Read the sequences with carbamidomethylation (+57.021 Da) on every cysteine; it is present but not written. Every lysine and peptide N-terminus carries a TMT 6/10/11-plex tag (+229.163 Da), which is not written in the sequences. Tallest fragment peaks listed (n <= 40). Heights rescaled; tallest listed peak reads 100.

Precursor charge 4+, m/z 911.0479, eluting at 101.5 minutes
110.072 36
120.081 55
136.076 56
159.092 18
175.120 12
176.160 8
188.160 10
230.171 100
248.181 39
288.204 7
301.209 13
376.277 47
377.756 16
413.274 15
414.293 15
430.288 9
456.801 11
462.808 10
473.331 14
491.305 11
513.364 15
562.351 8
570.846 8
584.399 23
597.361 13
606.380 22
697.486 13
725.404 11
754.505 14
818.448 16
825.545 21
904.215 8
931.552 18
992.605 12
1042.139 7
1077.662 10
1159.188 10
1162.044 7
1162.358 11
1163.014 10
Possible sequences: {"ALVALGAVDTALYAVGGKSHKPLDMVK": "99%"}
Molecular formula: C155[13C]16H286N36[15N]4O43S | Theoretical neutral mass: 3640.1561 Da | Mass error: +1.7 ppm | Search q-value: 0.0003 | Residues the ladder does not order: V8-L12, G16-K21, P22-D24, M25-V26
Annotated peaks:
110.072 36 immonium H
120.081 55 ?
136.076 56 immonium Y
159.092 18 ?
175.120 12 ?
176.160 8 ?
188.160 10 ?
230.171 100 cleaved tag
248.181 39 ?
288.204 7 ?
301.209 13 b1
376.277 47 y1
377.756 16 ?
413.274 15 ?
414.293 15 b2
430.288 9 ?
456.801 11 ?
462.808 10 ?
473.331 14 ?
491.305 11 ?
513.364 15 b3
562.351 8 ?
570.846 8 ?
584.399 23 b4
597.361 13 ?
606.380 22 y3
697.486 13 b5
725.404 11 ?
754.505 14 b6
818.448 16 ?
825.545 21 b7
904.215 8 b21+++
931.552 18 y6
992.605 12 y12++
1042.139 7 y13++
1077.662 10 y14++
1159.188 10 y15++
1162.044 7 ?
1162.358 11 ?
1163.014 10 ?

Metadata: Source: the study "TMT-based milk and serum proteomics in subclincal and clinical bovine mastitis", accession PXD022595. Species sampled: Bos taurus. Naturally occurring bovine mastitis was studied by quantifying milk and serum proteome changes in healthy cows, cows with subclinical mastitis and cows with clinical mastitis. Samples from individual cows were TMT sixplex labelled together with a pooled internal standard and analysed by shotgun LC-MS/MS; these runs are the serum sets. BCA protein assay; 35 µg protein reduced (DTT), alkylated (IAA), acetone-precipitated, trypsin-digested; TMT sixplex labelling with pooled internal standard; DDA LC-MS/MS on Q Exactive. The sample: material: serum. Proteolytic enzyme: trypsin. Data acquired on Q Exactive.